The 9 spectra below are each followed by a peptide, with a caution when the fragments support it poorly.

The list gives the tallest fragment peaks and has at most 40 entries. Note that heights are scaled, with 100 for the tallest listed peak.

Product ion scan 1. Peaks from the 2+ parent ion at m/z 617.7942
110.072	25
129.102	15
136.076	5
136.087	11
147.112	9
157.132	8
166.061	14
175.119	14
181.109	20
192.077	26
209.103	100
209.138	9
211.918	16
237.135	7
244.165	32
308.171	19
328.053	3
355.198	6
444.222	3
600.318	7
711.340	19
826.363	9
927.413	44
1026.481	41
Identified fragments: none
Proposed peptide: unidentified

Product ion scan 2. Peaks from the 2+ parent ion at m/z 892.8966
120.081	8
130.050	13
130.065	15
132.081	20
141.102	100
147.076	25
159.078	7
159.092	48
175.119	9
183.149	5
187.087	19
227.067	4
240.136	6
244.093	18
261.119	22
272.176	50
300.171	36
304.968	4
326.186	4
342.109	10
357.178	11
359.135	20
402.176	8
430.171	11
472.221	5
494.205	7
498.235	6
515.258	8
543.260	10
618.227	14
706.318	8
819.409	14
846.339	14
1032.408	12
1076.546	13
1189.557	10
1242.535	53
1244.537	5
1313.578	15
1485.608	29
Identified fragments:
- 147.076: y1 +Q
- 261.119: y2 +N
- 846.339: y7
- 1032.408: y9 +AD
- 1242.535: y11 +PL
- 1313.578: y12 +A
- 1485.608: y14 +GD
- 300.171: b2 +LW
- 472.221: b4 +GD
- 543.260: b5 +A
- 1189.557: b11
- 130.050: y1-NH3
- 244.093: y2-NH3
- 272.176: a2
- 515.258: a5
- 342.109: int. D[+21.9819]FG
- 359.135: int. WGD
- 430.171: int. WGDA
- 120.081: imm. F
- 159.092: imm. W
Proposed peptide: LWGDAPLADLDFGMNQ, carrying a sodium ion in place of a proton (+21.982 Da) at an undetermined site [0.90]

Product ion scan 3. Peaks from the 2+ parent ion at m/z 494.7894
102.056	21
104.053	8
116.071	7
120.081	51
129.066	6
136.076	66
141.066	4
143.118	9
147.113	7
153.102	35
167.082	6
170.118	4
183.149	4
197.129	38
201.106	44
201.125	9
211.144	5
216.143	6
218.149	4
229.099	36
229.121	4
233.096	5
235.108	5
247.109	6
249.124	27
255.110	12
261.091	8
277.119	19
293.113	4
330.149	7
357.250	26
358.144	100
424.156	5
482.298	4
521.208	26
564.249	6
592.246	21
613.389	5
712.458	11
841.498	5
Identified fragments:
- 147.113: y1 +K
- 357.250: y3 +PL
- 613.389: y5 +LE[+14.0157]
- 712.458: y6 +V
- 841.498: y7 +E
- 277.119: b2 +FE
- 482.298: y4-H2O
- 249.124: a2
- 102.056: imm. E
- 120.081: imm. F
Proposed peptide: FEVLE[+14.0157]PLK [0.75]

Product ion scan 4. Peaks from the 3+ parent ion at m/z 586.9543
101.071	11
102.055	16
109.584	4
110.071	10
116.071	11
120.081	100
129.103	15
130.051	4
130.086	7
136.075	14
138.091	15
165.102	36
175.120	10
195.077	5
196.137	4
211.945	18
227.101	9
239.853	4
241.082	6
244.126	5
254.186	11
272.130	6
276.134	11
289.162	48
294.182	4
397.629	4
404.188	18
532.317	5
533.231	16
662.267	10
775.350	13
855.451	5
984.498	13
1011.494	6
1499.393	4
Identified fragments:
- 175.120: y1 +R
- 289.162: y2 +N
- 404.188: y3 +N[+0.9840]
- 533.231: y4 +E
- 662.267: y5 +E
- 775.350: y6 +L
- 855.451: b8
- 984.498: b9 +E
- 101.071: imm. Q
- 102.055: imm. E
Proposed peptide: KPITASQEELEEN[+0.9840]NR [0.98]
Matched intensity: 34%; Bond coverage: 7 of 14; Order not shown by the fragments: K1-E8

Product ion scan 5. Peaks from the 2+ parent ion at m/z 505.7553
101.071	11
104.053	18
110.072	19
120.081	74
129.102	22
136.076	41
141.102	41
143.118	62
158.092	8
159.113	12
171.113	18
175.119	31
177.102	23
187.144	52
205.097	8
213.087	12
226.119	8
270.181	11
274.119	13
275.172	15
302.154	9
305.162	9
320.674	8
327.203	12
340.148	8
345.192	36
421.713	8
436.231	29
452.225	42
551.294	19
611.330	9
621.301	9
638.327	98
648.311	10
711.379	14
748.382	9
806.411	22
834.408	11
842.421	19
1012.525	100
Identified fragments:
- 175.119: y1 +R
- 452.225: y3 +YN
- 551.294: y4 +V
- 638.327: y5 +S
- 806.411: y7 +S[-18.0106]V
- 205.097: b2 +GF
- 274.119: b3 +S[-18.0106]
- 158.092: y1-NH3
- 621.301: y5-NH3
- 177.102: a2
- 120.081: imm. F
- 136.076: imm. Y
Proposed peptide: GFS[-18.0106]VSVYNR [0.85]
Matched intensity: 40%; Bond coverage: 6 of 8; Order not shown by the fragments: G1-F2, Y7-N8

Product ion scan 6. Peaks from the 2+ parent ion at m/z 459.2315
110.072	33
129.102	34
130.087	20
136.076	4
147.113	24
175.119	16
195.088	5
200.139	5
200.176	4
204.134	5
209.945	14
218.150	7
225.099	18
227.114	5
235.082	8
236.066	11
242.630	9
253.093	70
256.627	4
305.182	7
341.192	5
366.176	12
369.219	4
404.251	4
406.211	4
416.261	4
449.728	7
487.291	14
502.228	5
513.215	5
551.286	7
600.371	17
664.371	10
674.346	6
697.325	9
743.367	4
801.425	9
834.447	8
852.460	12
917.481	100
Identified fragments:
- 147.113: y1 +K
- 218.150: y2 +A
- 305.182: y3 +S
- 404.251: y4 +V
- 551.286: y5 +M[+15.9949]
- 664.371: y6 +I
- 801.425: y7 +H
- 253.093: b2 +DH
- 366.176: b3 +I
- 513.215: b4 +M[+15.9949]
- 129.102: y1-H2O
- 130.087: y1-NH3
- 200.139: y2-H2O
- 487.291: y5-CH4SO
- 600.371: y6-CH4SO
- 235.082: b2-H2O
- 225.099: a2
- 449.728: precursor-H2O++
- 110.072: imm. H
Proposed peptide: DHIM[+15.9949]VSAK picked at isotope +1 [0.99]
Matched intensity: 57%; Bond coverage: 7 of 7; Order not shown by the fragments: none

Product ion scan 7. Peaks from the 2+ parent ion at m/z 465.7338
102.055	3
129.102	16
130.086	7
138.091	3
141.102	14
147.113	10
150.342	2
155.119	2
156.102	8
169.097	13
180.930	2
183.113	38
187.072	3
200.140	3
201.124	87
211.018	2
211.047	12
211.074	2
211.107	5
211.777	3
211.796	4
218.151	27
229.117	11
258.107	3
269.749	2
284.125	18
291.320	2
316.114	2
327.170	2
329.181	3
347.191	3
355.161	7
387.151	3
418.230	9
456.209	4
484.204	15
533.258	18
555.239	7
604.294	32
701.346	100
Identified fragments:
- 147.113: y1 +K
- 218.151: y2 +A
- 347.191: y3 +E
- 418.230: y4 +A
- 533.258: y5 +D
- 604.294: y6 +A
- 701.346: y7 +P
- 229.117: b2 +EV
- 129.102: y1-H2O
- 130.086: y1-NH3
- 200.140: y2-H2O
- 329.181: y3-H2O
- 211.107: b2-H2O
- 102.055: a1
- 201.124: a2
- 141.102: int. PA-CO
- 169.097: int. PA
- 187.072: int. AD
- 258.107: int. ADA
- 284.125: int. PAD
- 316.114: int. DAE
- 355.161: int. PADA
- 387.151: int. ADAE
- 484.204: int. PADAE
- 555.239: int. PADAEA
Proposed peptide: EVPADAEAK picked at isotope +1 [0.99]
Matched intensity: 83%; Bond coverage: 7 of 8; Order not shown by the fragments: E1-V2

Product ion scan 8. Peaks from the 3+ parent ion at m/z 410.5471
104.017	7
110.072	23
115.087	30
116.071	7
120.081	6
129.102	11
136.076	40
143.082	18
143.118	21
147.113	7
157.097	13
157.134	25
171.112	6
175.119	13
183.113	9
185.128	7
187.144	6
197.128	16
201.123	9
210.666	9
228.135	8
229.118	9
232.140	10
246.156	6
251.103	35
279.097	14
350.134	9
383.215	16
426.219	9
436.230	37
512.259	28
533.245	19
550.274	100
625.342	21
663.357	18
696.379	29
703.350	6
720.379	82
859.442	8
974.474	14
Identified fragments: none
Proposed peptide: unknown

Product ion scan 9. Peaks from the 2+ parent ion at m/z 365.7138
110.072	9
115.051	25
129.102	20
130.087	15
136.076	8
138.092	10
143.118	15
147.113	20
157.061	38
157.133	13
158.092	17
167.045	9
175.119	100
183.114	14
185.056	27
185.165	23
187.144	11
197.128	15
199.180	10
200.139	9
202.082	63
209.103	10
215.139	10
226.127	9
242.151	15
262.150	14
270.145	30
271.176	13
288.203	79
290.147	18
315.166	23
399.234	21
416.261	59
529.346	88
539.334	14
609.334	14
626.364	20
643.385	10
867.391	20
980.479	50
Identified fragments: none
Proposed peptide: no reliable match

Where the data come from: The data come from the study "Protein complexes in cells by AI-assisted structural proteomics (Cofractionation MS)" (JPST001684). This sample is of Bacillus subtilis subsp. subtilis str. 168 origin. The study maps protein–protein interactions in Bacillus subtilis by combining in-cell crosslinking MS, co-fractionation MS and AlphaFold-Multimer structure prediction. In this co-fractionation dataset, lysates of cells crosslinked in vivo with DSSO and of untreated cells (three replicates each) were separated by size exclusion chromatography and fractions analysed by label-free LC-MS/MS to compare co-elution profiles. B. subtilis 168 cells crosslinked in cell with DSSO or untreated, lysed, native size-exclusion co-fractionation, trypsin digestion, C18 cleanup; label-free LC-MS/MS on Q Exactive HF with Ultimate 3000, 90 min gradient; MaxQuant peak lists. The proteins had been digested by trypsin.